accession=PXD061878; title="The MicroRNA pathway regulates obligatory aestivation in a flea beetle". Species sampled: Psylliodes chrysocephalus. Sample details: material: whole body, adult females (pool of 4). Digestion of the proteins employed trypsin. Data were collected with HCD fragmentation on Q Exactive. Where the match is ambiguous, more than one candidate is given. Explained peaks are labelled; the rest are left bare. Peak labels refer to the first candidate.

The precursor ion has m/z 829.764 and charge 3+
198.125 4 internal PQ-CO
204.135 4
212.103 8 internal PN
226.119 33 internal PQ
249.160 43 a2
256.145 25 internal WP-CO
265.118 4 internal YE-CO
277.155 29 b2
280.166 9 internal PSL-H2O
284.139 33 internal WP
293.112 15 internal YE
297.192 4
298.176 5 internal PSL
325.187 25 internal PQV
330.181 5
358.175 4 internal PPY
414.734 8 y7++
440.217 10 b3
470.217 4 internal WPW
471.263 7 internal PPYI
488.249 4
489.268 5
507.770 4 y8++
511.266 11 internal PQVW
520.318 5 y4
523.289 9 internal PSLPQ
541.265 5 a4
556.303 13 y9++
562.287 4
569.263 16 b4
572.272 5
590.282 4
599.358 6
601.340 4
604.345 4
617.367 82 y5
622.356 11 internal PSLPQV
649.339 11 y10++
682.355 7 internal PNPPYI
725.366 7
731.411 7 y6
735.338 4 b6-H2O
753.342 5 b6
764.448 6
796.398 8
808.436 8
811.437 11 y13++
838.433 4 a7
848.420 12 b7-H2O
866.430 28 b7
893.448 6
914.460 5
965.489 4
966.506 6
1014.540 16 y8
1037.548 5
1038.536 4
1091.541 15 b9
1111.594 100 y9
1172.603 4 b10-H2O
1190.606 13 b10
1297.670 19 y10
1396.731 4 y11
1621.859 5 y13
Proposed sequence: YIYEPSLPQVWPWPNPPYIK, firm, 99%
Theoretical neutral mass: 2486.2675 Da; Explained intensity: 86%; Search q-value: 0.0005; Species: Psylliodes chrysocephalus